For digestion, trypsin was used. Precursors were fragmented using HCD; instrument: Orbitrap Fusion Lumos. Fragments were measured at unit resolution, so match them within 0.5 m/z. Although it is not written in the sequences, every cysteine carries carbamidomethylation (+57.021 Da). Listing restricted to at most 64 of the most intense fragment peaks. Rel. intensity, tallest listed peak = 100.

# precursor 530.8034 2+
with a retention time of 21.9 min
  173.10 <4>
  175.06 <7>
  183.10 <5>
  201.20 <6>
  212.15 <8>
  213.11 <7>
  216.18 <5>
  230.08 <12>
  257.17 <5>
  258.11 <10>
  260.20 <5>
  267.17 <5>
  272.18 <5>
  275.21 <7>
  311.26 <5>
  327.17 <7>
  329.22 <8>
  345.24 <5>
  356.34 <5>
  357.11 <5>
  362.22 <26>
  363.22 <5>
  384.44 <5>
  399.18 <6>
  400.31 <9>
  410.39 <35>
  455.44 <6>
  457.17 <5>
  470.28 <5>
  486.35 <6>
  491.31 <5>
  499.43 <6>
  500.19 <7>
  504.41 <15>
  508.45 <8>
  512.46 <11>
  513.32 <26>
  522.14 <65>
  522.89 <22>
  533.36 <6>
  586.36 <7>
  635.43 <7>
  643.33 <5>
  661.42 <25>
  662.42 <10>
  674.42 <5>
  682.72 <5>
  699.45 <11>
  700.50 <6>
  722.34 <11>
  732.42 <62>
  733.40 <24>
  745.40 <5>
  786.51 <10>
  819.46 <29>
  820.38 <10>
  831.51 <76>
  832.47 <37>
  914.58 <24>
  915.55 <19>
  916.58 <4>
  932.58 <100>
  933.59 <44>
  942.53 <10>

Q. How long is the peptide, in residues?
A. 10 amino acid residues.

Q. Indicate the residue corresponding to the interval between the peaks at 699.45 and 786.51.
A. Observed difference: 87.06. Matching residue: serine (S). Residue mass: 87.03.

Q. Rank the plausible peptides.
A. KTVAEGISQK
P(correct): 99%

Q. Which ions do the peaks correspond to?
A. 275.21 y2, 362.22 y3, 661.42 y6, 732.42 y7, 831.51 y8, 932.58 y9, 230.08 b2, 329.22 b3, 400.31 b4, 586.36 b6, 699.45 b7, 786.51 b8, 914.58 b9, 257.17 y2-H2O, 345.24 y3-NH3, 643.33 y6-H2O, 212.15 b2-H2O, 311.26 b3-H2O, 522.14 precursor-H2O++, 363.22 y3 isotope, 662.42 y6 isotope, 700.50 b7 isotope, 733.40 y7 isotope, 832.47 y8 isotope, 933.59 y9 isotope

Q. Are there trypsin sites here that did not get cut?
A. The sequence shows 1: after K1.

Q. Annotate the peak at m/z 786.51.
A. m/z 786.51, ion b8, the first 8 residues (KTVAEGIS), charge 1+.

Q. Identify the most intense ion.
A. m/z 932.58 is y9: the last 9 residues (TVAEGISQK), charge 1+.